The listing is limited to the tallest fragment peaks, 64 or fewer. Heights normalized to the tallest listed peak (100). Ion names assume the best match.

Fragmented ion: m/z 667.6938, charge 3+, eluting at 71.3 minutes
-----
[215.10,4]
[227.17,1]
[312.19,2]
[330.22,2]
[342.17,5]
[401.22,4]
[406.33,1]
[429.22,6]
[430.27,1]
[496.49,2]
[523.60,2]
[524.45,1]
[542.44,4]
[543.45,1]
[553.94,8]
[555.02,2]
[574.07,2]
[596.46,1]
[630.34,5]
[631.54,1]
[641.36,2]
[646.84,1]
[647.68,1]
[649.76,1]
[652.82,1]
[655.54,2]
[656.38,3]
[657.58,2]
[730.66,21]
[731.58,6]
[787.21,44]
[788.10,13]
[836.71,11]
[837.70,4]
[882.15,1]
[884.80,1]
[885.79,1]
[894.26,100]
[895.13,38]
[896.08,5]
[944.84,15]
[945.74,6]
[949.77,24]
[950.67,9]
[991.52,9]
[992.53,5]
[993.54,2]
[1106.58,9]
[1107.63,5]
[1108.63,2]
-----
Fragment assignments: 215.10 is b2; 401.22 is a4; 429.22 is b4; 430.27 is b4 M+1; 523.60 is y9^2; 542.44 is b5; 543.45 is b5 M+1; 574.07 is y10^2; 730.66 is y13^2; 787.21 is y14^2; 836.71 is y15^2; 894.26 is y16^2; 944.84 is y17^2
Sequence: LTDVIEAITFSTQHLANK [0.99]
PTMs: none
Molecular formula: C89H145N23O29
Monoisotopic mass: 2000.0579 Da
Share of listed intensity explained: 54%
Measured neutral mass: 2000.060 Da
Termini: one end was not made by the enzyme
Stretches of unproven order: E6-I8, F10-K18

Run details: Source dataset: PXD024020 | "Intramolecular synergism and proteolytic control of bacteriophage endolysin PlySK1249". The study's record names Streptococcus agalactiae FSL S3-026 and Streptococcus dysgalactiae subsp. equisimilis SK1249. Peptidoglycan digests were filtered (5 kDa) and C18-desalted; gel bands and FASP-digested fractions were trypsin-digested. Nano-LC C18 reversed phase, data-dependent HCD on Q Exactive Plus or Orbitrap Fusion. Digestion protease: trypsin. Low-resolution MS/MS; allow 0.5 m/z on fragment masses.